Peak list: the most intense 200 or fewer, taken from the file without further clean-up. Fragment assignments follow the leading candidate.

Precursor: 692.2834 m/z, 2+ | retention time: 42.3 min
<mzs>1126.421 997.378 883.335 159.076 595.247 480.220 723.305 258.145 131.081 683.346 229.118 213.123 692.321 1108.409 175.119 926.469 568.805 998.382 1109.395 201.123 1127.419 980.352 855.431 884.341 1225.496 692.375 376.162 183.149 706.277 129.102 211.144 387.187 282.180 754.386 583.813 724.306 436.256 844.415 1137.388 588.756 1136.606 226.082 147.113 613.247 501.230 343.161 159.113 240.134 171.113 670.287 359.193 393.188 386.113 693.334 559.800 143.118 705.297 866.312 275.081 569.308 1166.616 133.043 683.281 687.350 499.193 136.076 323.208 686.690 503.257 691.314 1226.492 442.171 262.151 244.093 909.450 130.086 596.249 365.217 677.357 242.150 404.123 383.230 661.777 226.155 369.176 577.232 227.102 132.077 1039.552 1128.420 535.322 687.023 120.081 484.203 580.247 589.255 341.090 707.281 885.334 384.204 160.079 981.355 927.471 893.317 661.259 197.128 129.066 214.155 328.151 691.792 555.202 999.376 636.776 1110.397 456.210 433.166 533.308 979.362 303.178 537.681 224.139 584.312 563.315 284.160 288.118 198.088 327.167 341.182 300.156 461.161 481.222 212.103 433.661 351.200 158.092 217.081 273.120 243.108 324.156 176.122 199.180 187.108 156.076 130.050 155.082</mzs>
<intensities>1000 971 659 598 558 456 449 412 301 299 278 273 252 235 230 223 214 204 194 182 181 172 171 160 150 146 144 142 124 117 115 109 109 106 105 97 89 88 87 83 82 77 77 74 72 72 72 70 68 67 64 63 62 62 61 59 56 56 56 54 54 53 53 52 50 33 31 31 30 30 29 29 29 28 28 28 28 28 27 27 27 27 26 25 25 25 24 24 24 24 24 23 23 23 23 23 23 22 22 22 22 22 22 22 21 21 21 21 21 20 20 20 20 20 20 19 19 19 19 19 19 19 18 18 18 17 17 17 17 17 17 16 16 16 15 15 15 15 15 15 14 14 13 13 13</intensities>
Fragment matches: y1 (175.12), y2 (393.19), y3 (480.22), y4 (595.25), y5 (723.31), y6 (883.34), y6^2+ (442.17), y7 (997.38), y7^2+ (499.19), y8 (1126.42), y9 (1225.50), y9^2+ (613.25), b2 (159.08), b3 (258.15), b4 (387.19), b5 (501.23), b6 (661.26), y1-17 (158.09), y2-17 (376.16), y4-18 (577.23), y5-18 (705.30), y5-17 (706.28), y6-17 (866.31), y6-18^2+ (433.17), y6-17^2+ (433.66), y7-18 (979.36), y7-17 (980.35), y8-18 (1108.41), y8-17 (1109.40), y8-17^2+ (555.20), b3-18 (240.13), b4-18 (369.18), b5-17 (484.20), a2 (131.08), a4 (359.19), precursor-18^2+ (683.28), AV-28 internal (143.12), AV internal (171.11), VE-28 internal (201.12), EN-18 internal (226.08), VE internal (229.12), EN internal (244.09), NC[+57.0215] internal (275.08), AVE internal (300.16), VEN internal (343.16), ENC[+57.0215]-18 internal (386.11), ENC[+57.0215] internal (404.12), imm C(cam) (133.04), b2 isotope (160.08), y1 isotope (176.12), y3 isotope (481.22), y4 isotope (596.25), y5-17 isotope (707.28), y5 isotope (724.31), y6 isotope (884.34), y7-17 isotope (981.36), y7 isotope (998.38), y8-17 isotope (1110.40), y8 isotope (1127.42), y8 2nd isotope (1128.42), y9 isotope (1226.49)
Top candidate: SAVENC[+57.0215]QDSW[+31.9898]R (90%)
PTMs: carbamidomethylation on C6 and dioxidation on W10 | Calculated monoisotopic mass: 1382.5521 Da | Precursor error: +0.1 ppm | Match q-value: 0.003 | Taxon: Homo sapiens | Observed mass: 1382.552 Da | Order taken from the database: S1-A2

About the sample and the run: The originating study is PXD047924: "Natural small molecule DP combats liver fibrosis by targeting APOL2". Derived from Homo sapiens. Sample conditions: strain: LX-2; material: hepatic stellate cells (live-cell labeling); comparison: 20 µM DP-PT probe versus 20 µM DP-PT probe plus 100 µM DP. Proteins were proteolysed with trypsin. MS/MS on Q Exactive, fragmentation by HCD.